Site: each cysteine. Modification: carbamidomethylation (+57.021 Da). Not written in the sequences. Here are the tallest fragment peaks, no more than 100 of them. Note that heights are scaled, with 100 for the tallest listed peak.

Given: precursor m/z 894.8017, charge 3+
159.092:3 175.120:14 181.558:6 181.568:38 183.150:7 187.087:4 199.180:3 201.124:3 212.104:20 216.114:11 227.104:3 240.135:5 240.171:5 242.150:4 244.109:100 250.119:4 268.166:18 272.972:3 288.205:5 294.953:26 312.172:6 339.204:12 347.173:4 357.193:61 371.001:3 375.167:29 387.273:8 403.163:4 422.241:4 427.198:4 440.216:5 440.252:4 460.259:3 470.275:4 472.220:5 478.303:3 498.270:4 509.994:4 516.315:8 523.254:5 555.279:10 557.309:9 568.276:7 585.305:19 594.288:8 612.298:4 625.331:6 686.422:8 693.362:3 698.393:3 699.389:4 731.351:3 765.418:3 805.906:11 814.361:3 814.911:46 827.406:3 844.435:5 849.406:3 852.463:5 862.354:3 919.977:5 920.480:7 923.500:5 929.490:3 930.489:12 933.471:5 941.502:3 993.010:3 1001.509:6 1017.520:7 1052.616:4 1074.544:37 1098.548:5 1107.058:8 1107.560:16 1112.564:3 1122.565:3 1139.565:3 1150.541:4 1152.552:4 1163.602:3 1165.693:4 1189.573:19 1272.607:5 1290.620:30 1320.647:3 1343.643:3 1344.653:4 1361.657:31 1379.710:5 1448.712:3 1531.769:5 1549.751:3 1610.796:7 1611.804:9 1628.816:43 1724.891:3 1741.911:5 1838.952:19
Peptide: GWIIPNYPLPK(+42.01)ATDGSDEK(+42.01)EVLR
Estimated probability: 90%
Mods: acetylation on K11 and acetylation on K19
Elemental formula: C122H188N30O38
Matched intensity: 73%
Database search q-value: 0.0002
Source protein: Glutamate decarboxylase (GAD1, Q04792)
Protein positions: 473-495
Residues the ladder does not order: G1-W2, P5-N6, D17-E18
Fragment annotation:
- 244.11: b2
- 357.19: b3
- 814.91: y14^2+
- 1628.82: y14
- 1074.54: y9
- 1361.66: y12
- 1290.62: y11
- 375.17: internal-PNY
- 212.10: internal-PN
- 1189.57: y10
- 585.31: internal-PNYPL
- 1838.95: y16
- 268.17: internal-PK(+42.01)
- 1107.56: y19^2+ isotope
- 175.12: y1
- 339.20: internal-PK(+42.01)A
- 930.49: y7
- 805.91: y14-H2O^2+
- 216.11: a2
- 555.28: internal-PK(+42.01)ATD
- 1611.80: y14-NH3
- 387.27: y3
- 1107.06: y19^2+
- 516.32: y4
- 686.42: y5
- 920.48: y16^2+ isotope
- 1017.52: y8
- 1610.80: y14-H2O
- 1001.51: y17^2+
- 288.21: y2
- 1741.91: y15
- 1531.77: y13
- 1272.61: y11-H2O
- 919.98: y16^2+
- 844.44: b7
- 472.22: internal-PNYP
- 1098.55: y19-NH3^2+
- 240.17: internal-PK(+42.01)-CO
- 440.25: internal-PK(+42.01)AT
- 1344.65: y12-H2O isotope
- 470.28: b4
- 242.15: internal-K(+42.01)A
- 612.30: internal-PK(+42.01)ATDG
- 1139.57: b20-H2O^2+
- 159.09: Imm-W
- 1343.64: y12-H2O
- 478.30: internal-PLPK(+42.01)
- 827.41: b7-NH3
- 1163.60: y20^2+

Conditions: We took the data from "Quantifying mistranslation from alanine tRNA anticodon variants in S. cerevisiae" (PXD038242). The analysed material came from Saccharomyces cerevisiae. Experimental condition: material: cells; medium: medium lacking leucine and uracil. Cleavage enzyme: trypsin. Acquisition details: instrument Orbitrap Eclipse, fragmentation HCD.